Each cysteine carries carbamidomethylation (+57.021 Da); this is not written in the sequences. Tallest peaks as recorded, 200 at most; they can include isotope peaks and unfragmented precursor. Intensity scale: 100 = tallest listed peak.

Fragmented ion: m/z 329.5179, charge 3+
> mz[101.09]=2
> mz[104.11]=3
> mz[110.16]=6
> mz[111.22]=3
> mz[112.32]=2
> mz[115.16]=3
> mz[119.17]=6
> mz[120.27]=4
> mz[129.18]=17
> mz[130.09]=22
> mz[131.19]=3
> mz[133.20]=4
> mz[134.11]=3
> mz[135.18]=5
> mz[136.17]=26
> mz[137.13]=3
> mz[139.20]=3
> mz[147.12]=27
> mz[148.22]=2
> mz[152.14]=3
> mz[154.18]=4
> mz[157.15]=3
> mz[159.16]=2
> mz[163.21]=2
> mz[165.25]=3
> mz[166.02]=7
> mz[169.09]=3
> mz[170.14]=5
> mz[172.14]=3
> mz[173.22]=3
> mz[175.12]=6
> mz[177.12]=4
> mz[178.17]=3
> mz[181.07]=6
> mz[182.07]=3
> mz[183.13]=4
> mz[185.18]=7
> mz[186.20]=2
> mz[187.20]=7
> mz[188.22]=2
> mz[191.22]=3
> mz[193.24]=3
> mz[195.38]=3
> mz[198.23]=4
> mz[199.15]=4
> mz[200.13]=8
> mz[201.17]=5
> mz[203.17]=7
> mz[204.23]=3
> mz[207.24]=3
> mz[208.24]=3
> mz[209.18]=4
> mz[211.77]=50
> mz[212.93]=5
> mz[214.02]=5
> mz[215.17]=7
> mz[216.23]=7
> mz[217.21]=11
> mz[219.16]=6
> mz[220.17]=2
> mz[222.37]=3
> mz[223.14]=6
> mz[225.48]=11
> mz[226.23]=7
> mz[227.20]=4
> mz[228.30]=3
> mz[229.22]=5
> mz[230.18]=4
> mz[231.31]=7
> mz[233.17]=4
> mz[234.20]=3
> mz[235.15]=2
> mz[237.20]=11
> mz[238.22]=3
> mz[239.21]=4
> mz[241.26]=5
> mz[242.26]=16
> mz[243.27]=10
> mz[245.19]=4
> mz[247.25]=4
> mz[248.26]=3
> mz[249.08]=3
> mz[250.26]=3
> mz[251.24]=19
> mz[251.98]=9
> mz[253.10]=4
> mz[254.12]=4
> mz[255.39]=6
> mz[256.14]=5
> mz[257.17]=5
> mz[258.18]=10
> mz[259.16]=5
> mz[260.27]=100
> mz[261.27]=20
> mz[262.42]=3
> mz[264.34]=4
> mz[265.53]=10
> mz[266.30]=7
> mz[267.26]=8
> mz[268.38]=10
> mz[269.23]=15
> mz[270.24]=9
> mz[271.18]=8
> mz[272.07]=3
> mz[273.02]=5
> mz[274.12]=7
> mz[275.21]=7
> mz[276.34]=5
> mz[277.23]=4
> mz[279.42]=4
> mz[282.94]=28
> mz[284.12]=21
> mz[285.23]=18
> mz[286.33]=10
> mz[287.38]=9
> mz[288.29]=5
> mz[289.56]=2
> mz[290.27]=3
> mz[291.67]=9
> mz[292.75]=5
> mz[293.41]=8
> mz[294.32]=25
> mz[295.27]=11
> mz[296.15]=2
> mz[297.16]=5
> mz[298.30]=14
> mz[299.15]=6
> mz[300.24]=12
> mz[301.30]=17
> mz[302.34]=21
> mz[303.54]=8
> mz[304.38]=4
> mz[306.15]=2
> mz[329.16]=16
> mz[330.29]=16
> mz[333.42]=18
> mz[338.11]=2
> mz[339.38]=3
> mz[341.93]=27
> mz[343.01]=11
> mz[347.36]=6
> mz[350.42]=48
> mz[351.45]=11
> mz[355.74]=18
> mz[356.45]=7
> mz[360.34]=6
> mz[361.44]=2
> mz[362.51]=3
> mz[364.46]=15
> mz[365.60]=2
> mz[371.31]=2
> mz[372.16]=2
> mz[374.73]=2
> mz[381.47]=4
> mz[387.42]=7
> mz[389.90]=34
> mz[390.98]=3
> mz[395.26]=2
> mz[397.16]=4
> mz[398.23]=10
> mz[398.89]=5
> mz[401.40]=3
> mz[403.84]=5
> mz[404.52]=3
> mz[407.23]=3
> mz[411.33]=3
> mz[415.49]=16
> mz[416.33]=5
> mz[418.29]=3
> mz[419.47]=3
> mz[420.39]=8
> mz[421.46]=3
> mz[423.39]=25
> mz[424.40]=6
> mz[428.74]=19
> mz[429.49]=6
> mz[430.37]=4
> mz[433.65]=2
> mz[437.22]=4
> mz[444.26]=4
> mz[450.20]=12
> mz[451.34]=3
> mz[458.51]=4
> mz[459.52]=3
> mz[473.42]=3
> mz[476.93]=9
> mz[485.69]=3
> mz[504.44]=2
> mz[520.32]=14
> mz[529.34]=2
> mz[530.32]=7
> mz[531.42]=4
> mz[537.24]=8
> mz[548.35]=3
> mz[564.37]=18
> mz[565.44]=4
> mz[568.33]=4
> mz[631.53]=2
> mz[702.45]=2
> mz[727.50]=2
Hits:
1. IHAQNYLK (probable, 95%)
Modifications: none
Molecular formula: C45H71N13O12
Precursor mass error: -2.7 ppm
Matched intensity: 22%
Cleavages seen: 6 of 7
Protein: Proteasome subunit alpha type-3 (PRE9, P23638)
Species: Saccharomyces cerevisiae
Precursor neutral mass: 985.532 Da
Order not shown by the fragments: I1-H2
Marked peaks: 260.27 y2 | 282.94 b5++ | 147.12 y1 | 136.17 Imm-Y | 423.39 y3 | 251.24 b2 | 333.42 y5++ | 564.37 b5 | 129.18 y1-H2O | 242.26 y2-H2O | 269.23 y4++ | 364.46 b6++ | 424.40 y3 isotope | 110.16 Imm-H | 565.44 b5 isotope

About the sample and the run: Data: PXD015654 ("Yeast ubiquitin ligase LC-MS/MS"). The sample was taken from Saccharomyces cerevisiae. Sample conditions: material: cells; medium: synthetic complete medium (SILAC light/heavy); time: early logarithmic phase. The proteins underwent trypsin digestion. The peptide ions were fragmented by CID; the mass spectrometer was LTQ Orbitrap Velos. Fragment tolerance: 0.5 m/z.